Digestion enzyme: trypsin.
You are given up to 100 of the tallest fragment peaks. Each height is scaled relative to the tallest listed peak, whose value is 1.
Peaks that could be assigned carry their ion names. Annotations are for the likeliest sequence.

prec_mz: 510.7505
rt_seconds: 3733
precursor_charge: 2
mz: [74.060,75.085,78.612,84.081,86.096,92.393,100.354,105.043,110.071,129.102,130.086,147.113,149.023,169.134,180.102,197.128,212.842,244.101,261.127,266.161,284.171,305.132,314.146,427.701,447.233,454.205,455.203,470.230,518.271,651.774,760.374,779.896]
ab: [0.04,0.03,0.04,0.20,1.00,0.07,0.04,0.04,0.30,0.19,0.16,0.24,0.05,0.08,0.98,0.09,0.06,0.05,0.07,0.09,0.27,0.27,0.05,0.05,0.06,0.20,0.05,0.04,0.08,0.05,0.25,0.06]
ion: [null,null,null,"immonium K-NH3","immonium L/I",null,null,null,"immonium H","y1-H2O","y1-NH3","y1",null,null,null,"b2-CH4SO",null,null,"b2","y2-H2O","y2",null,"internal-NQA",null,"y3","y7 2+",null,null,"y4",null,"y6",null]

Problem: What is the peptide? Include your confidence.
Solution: IM[Oxidation]NQAYHK
Estimated confidence: 99%

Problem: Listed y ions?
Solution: y1, y2, y3, y4, y6 and y7.

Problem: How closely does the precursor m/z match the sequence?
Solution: Expected m/z 510.7502; deviation +0.6 ppm.

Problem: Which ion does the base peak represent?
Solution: m/z 86.096 corresponds to immonium L/I, i.e. the immonium ion of leucine or isoleucine.